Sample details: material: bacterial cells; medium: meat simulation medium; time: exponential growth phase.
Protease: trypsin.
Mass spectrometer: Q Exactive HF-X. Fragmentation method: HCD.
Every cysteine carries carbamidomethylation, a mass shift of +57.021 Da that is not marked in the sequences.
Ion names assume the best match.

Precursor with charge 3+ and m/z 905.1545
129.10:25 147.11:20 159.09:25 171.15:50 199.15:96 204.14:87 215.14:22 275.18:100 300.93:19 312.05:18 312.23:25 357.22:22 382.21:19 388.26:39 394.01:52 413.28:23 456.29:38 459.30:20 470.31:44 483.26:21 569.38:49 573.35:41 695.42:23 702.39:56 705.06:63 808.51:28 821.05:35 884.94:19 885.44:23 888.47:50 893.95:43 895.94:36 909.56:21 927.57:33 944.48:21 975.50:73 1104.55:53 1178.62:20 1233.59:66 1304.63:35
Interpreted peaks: 147.11 (y1 +K) | 204.14 (y2 +G) | 275.18 (y3 +A) | 388.26 (y4 +L) | 459.30 (y5 +A) | 573.35 (y6 +N) | 702.39 (y7 +E) | 888.47 (y8 +W) | 975.50 (y9 +S) | 1104.55 (y10 +E) | 1233.59 (y11 +E) | 1304.63 (y12 +A) | 893.95 (y17++) | 944.48 (y18++ +T) | 199.15 (b2 +VV) | 312.23 (b3 +I) | 413.28 (b4 +T) | 470.31 (b5 +G) | 569.38 (b6 +V) | 927.57 (b10) | 129.10 (y1-H2O) | 884.94 (y17-H2O++) | 885.44 (y17-NH3++) | 695.42 (b8-H2O) | 808.51 (b9-H2O) | 909.56 (b10-H2O) | 171.15 (a2) | 215.14 (int IT) | 357.22 (int VGSI) | 382.21 (int PLGN) | 483.26 (int PLGNT) | 159.09 (imm(W))
Assignment: VVITGVGSITPLGNTAEESWENALAGK, secure, 99%
Elemental formula: C119H193N31O41; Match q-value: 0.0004; From protein: 3-oxoacyl-[acyl-carrier-protein] synthase 2 (fabF, A0A1D2KUI8); Protein positions: 5-31; Species: Brochothrix thermosphacta